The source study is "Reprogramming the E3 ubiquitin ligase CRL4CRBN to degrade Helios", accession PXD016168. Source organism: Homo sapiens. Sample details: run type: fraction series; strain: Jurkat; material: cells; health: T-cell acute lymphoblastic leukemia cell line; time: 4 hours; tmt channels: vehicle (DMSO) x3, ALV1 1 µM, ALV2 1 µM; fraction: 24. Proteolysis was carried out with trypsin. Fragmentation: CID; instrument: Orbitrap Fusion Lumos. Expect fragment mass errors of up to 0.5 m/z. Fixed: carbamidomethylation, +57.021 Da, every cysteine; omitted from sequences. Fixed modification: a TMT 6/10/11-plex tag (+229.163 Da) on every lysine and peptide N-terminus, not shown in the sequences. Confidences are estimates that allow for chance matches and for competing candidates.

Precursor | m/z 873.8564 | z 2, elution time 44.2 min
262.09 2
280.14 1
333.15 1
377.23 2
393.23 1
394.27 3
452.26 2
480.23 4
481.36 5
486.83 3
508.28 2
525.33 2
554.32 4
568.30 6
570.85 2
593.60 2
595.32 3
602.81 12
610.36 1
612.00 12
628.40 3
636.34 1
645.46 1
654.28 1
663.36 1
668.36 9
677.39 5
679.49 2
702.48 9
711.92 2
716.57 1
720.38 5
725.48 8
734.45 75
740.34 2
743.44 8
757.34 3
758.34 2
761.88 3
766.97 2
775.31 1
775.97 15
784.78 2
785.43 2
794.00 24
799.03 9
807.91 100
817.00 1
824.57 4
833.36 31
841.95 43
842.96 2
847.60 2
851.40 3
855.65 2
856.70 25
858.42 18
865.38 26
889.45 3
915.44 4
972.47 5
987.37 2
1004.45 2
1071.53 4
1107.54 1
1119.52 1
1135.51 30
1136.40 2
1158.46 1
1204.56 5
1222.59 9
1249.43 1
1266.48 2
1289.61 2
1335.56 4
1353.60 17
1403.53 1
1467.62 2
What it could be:
* GGHM(+15.99)DDGGYSMNFN (99%)
Modified residues: oxidation on M4; Theoretical neutral mass: 1745.6977 Da; Mass error: +0.3 ppm; Share of listed intensity explained: 60%; Bond coverage: 12 of 13; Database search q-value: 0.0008; Residues the ladder does not order: G1-G2
Fragment annotation: [(394.27, "y3"), (481.36, "b3"), (486.83, "b8²⁺"), (568.30, "b9²⁺"), (595.32, "y5-NH3"), (602.81, "b10-H2O²⁺"), (612.00, "b10²⁺"), (628.40, "b4"), (668.36, "b11-H2O²⁺"), (677.39, "b11²⁺"), (702.48, "y12²⁺"), (725.48, "b5-H2O"), (734.45, "b12²⁺"), (743.44, "b5"), (757.34, "y6-H2O"), (799.03, "b13-H2O²⁺"), (807.91, "b13²⁺"), (858.42, "b6"), (889.45, "y8"), (915.44, "b7"), (972.47, "b8"), (1135.51, "b9"), (1136.40, "b9 iso1"), (1204.56, "b10-H2O"), (1222.59, "b10"), (1266.48, "y11"), (1335.56, "b11-H2O"), (1353.60, "b11"), (1467.62, "b12")]